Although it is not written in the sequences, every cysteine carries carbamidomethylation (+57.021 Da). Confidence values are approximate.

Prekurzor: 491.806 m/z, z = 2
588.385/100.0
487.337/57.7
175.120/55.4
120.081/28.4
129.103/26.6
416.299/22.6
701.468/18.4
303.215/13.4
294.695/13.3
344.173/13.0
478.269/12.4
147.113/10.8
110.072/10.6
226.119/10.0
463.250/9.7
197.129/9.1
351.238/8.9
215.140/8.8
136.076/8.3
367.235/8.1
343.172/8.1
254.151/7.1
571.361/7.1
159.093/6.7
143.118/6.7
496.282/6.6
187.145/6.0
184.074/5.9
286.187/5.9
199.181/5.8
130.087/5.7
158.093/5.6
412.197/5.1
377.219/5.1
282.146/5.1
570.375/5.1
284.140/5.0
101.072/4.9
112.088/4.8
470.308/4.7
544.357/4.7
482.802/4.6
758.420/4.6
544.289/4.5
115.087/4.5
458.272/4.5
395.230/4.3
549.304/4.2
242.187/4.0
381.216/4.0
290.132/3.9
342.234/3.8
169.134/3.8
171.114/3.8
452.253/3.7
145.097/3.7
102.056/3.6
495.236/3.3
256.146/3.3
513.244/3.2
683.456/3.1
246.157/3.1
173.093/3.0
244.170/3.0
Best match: [Gln->pyro-Glu]-QGLLTALKR (0.99)
Modified residues: cyclisation to pyroglutamate on the N-terminus
Calculated monoisotopic mass: 981.5971 Da
Bond coverage: 6 of 8
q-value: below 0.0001
Organism: Neurospora crassa
Precursor neutral mass: 981.597 Da
Residues the ladder does not order: Q1-L3
Explained peaks: 101.072 is immonium Q, 112.088 is immonium R-NH3, 143.118 is int GL-CO, 145.097 is int TA-CO, 158.093 is y1-NH3, 171.114 is int GL, 173.093 is int TA, 175.120 is y1, 187.145 is int LT-CO, 197.129 is int LT-H2O, 215.140 is int LT, 242.187 is int LK, 244.170 is y4^2+, 254.151 is a3, 282.146 is b3, 286.187 is y2-NH3, 294.695 is y5^2+, 303.215 is y2, 342.234 is y6-H2O^2+, 351.238 is y6^2+, 367.235 is a4, 377.219 is b4-H2O, 395.230 is b4, 416.299 is y3, 470.308 is y4-NH3, 478.269 is b5-H2O, 482.802 is prec-H2O^2+, 487.337 is y4, 496.282 is b5, 549.304 is b6-H2O, 570.375 is y5-H2O, 571.361 is y5-NH3, 588.385 is y5, 683.456 is y6-H2O, 701.468 is y6

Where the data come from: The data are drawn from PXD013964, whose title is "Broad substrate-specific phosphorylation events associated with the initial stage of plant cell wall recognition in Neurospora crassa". This sample is of Neurospora crassa origin. Recorded for this sample: strain: FGSC 2489; genotype: wild type; medium: Vogel's salts, pre-grown on 2% sucrose; treatment: D-xylose; dose: 2 mM; time: 2 minute. Proteins were digested with trypsin. MS used: Q Exactive.